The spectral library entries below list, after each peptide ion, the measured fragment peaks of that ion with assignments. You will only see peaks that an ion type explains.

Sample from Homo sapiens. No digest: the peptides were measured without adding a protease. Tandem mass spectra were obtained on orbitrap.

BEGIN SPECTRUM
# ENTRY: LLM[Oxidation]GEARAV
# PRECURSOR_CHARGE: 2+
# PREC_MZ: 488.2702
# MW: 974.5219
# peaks
• 72.0816 : 6 V immonium
• 86.0972 : 100 L/I immonium
• 118.0870 : 4 y1
• 199.1810 : 70 a2
• 205.0648 : 4 int M[Oxidation]G
• 227.1761 : 25 b2
• 261.1267 : 5 int LM[Oxidation]
• 310.2131 : 3 b3-CH4SO
• 343.1860 : 31 y7-CH4SO++
• 345.2256 : 3 y3
• 374.2126 : 5 b3
• 375.1854 : 11 y7++
• 399.7284 : 13 y8-CH4SO++
• 416.2620 : 34 y4
• 431.7262 : 9 y8++
• 456.2719 : 12 p-CH4SO++
• 545.3041 : 9 y5
• 602.3267 : 78 y6
• 685.3641 : 51 y7-CH4SO
• 749.3637 : 41 y7
• 798.4487 : 4 y8-CH4SO
• 862.4427 : 3 y8
END SPECTRUM
Assignment confidence: 99%

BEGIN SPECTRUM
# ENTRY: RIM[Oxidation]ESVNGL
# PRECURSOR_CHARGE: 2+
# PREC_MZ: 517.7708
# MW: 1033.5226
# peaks
• 84.0449 : 9 E-H2O immonium
• 86.0970 : 100 L/I immonium
• 87.0560 : 10 N immonium
• 132.1023 : 40 y1
• 189.1238 : 43 y2
• 285.1568 : 13 y3-H2O
• 286.1398 : 14 y3-NH3
• 308.1496 : 22 b5-H2O++
• 417.2293 : 26 b3
• 452.2213 : 16 b8++
• 546.2711 : 28 b4
• 569.3062 : 14 b5-CH4SO
• 615.2930 : 22 b5-H2O
• 633.3041 : 60 b5
• 668.3774 : 18 b6-CH4SO
• 704.3763 : 39 a6
• 732.3721 : 43 b6
• 782.4134 : 22 b7-CH4SO
• 846.4160 : 14 b7
END SPECTRUM
Assignment confidence: 99%